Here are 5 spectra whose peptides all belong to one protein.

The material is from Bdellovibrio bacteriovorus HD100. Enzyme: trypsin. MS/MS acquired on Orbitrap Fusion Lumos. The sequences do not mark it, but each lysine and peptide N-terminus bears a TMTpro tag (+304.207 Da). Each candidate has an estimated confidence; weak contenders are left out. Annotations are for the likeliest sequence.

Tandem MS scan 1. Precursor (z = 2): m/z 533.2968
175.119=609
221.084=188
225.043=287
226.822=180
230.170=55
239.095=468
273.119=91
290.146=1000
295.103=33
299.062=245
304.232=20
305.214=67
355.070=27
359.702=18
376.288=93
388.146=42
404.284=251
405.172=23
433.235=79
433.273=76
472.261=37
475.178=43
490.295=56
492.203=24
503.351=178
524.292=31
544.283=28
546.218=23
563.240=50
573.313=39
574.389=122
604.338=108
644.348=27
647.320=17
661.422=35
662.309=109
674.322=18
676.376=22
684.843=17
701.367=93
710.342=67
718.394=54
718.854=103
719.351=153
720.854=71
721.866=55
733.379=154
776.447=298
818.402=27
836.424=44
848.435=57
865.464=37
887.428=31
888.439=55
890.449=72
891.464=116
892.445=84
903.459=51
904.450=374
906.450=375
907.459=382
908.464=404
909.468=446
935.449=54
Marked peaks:
175.119: y1 +R
290.146: y2 +D
405.172: y3 +D
492.203: y4 +S
563.240: y5 +A
662.309: y6 +V
404.284: b1 +V
503.351: b2 +V
574.389: b3 +A
661.422: b4 +S
776.447: b5 +D
891.464: b6 +D
273.119: y2-NH3
388.146: y3-NH3
475.178: y4-NH3
546.218: y5-NH3
376.288: a1
524.292: precursor-H2O 2+
305.214: whole tag
Best candidate: VVASDDR
Probability: 99%
Could also be: none
Apparently also in the isolation window: QGNEFGATTGRR, charge 3, m/z 533.28; its peaks: b2 490.295, b3 604.338, y7 718.394, b4 733.379, y8 865.464

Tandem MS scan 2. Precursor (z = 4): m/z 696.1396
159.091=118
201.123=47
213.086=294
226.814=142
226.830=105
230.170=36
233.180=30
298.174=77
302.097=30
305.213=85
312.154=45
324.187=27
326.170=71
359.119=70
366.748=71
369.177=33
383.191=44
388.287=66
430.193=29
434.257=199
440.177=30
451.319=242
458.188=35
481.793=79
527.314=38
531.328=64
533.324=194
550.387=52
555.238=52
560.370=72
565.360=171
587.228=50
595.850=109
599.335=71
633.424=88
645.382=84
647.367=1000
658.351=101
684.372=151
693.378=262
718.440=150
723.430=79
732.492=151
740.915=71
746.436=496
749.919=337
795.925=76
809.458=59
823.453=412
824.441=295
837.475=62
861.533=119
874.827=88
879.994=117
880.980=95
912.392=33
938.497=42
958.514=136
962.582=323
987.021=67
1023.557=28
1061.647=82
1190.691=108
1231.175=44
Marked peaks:
451.319: y1 +K
565.360: y2 +N
723.430: y4 +SA
837.475: y5 +N
1023.557: y6 +W
527.314: b4 2+
599.335: b6 2+ +GS
693.378: b8 2+ +ST
749.919: b9 2+ +I
823.453: b10 2+ +F
879.994: b11 2+ +L
684.372: b8-H2O 2+
740.915: b9-H2O 2+
159.091: immonium W
305.213: whole tag
Best candidate: SNKDGSSTIFLWNSANK
Probability: 99%
Could also be: none

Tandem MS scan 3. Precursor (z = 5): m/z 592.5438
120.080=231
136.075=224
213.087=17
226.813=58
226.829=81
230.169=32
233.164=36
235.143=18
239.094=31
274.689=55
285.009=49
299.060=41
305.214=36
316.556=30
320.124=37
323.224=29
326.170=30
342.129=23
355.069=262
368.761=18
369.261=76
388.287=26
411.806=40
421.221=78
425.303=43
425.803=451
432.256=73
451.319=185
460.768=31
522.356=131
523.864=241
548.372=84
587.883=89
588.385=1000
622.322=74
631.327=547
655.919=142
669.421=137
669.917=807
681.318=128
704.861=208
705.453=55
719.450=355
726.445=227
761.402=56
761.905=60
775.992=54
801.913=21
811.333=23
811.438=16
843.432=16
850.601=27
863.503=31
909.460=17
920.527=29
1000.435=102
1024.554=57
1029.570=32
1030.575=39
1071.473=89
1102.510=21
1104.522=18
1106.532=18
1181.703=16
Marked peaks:
451.319: y1 +K
522.356: y2 +A
669.421: y3 +F
726.445: y4 +G
863.503: y5 +H
432.256: y5 2+
920.527: y6 +G
460.768: y6 2+
631.327: y9 2+ +PDE
421.221: y9 3+
704.861: y10 2+ +F
761.402: y11 2+ +L
369.261: b1 2+ +K
850.601: b2 +I
425.803: b2 2+
523.864: b4 2+ +PV
588.385: b5 2+ +E
669.917: b6 2+ +Y
719.450: b7 2+ +V
775.992: b8 2+ +L
622.322: y9-H2O 2+
213.087: PD internal
326.170: PVE internal
342.129: PDE internal
120.080: immonium F
136.075: immonium Y
305.214: whole tag
761.905: y11 2+ 13C
Best candidate: KIPVEYVLFPDEGHGFAK
Probability: 99%
Could also be: none

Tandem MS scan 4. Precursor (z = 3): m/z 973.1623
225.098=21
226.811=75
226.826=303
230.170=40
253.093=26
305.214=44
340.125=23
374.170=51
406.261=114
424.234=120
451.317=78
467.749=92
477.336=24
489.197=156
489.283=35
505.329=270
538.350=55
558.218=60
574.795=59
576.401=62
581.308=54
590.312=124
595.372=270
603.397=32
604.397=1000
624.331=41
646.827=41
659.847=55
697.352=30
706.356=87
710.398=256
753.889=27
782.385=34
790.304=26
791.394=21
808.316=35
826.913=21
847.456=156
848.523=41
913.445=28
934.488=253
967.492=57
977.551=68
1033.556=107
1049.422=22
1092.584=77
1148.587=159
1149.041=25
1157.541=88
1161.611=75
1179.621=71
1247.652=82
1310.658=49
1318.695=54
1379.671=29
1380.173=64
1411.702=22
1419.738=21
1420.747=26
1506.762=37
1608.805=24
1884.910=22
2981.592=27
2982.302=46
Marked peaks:
451.317: y1 +K
538.350: y2 +S
595.372: y3 +G
710.398: y4 +D
847.456: y5 +H
424.234: y5 2+
934.488: y6 +S
467.749: y6 2+
1033.556: y7 +V
1148.587: y8 +D
574.795: y8 2+
1247.652: y9 +V
624.331: y9 2+
1318.695: y10 +A
659.847: y10 2+
1419.738: y11 +T
1506.762: y12 +S
753.889: y12 2+
913.445: y15 2+ +SMT
1157.541: y19 2+
406.261: b1 +T
505.329: b2 +V
604.397: b3 +V
848.523: b5 +PF
977.551: b6 +E
1092.584: b7 +D
1179.621: b8 +S
1310.658: b9 +M
1411.702: b10 +T
1884.910: b15
1149.041: y19-NH3 2+
1161.611: b8-H2O
477.336: a2
576.401: a3
967.492: precursor-NH3 3+
225.098: SH internal
253.093: HD internal
340.125: SHD internal
374.170: PFE internal
489.197: PFED internal
305.214: whole tag
1420.747: y11 13C
Best candidate: TVVPFEDSMTSTAVDVSHDGSK
Probability: 99%
Could also be: none

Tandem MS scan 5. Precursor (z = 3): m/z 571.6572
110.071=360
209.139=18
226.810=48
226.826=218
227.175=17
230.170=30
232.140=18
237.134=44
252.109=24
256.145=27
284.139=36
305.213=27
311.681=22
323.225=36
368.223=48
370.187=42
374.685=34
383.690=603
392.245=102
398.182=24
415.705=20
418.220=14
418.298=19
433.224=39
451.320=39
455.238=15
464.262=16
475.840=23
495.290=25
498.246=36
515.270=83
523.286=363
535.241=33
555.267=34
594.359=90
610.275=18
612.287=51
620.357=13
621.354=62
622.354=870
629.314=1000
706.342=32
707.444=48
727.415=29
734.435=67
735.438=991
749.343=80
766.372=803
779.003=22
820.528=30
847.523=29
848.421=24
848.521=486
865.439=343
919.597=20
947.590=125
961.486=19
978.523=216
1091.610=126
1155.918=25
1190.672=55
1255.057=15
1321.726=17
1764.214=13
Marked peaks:
232.140: y2 +GR
418.220: y3 +W
515.270: y4 +P
629.314: y6 +GG
766.372: y7 +H
383.690: y7 2+
865.439: y8 +V
433.224: y8 2+
978.523: y9 +L
1091.610: y10 +L
1190.672: y11 +V
1321.726: y12 +M
392.245: b1 +S
523.286: b2 +M
622.354: b3 +V
735.438: b4 +L
848.521: b5 +L
947.590: b6 +V
498.246: y4-NH3
555.267: y5-NH3
612.287: y6-NH3
749.343: y7-NH3
848.421: y8-NH3
495.290: a2
594.359: a3
707.444: a4
820.528: a5
919.597: a6
209.139: VH-CO internal
227.175: LL internal
237.134: VH internal
252.109: HGG internal
256.145: PW-CO internal
284.139: PW internal
398.182: GGPW internal
110.071: immonium H
305.213: whole tag
Best candidate: SMVLLVHGGPWGR
Probability: 99%
Could also be: none

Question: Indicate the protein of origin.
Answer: Dipeptidyl anminopeptidase (Bd2519, Q6MK90).

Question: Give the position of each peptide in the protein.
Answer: SNKDGSSTIFLWNSANK (202-218), TVVPFEDSMTSTAVDVSHDGSK (224-245), VVASDDR (271-277), SMVLLVHGGPWGR (408-420), KIPVEYVLFPDEGHGFAK (600-617).

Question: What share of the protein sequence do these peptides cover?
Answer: Coverage 12% (77/659 residues).